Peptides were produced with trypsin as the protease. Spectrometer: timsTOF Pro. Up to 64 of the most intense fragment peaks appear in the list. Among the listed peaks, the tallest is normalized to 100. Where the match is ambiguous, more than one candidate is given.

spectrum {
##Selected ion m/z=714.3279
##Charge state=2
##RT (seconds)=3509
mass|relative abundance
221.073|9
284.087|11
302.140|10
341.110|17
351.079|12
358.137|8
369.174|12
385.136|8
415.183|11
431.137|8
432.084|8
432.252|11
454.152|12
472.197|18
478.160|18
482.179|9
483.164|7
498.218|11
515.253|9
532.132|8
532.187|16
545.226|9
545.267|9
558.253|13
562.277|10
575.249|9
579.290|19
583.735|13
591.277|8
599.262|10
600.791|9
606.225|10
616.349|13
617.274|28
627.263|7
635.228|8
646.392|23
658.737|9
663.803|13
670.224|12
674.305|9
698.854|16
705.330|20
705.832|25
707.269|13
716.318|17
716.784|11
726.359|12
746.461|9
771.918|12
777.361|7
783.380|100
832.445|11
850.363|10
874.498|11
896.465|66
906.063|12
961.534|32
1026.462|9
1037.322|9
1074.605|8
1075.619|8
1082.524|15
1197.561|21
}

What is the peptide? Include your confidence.
TEN(+0.98)GEIGFGAEFR
Certainty: very high, 99%

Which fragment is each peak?
783.38 y7, 896.47 y8, 1197.56 y11, 579.29 y5, 532.19 b5, 1082.52 y10, 663.80 y12^2, 726.36 y6, 415.18 int. N(+0.98)GEI, 385.14 b4-H2O, 627.26 b6-H2O

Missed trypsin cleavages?
The peptide contains none.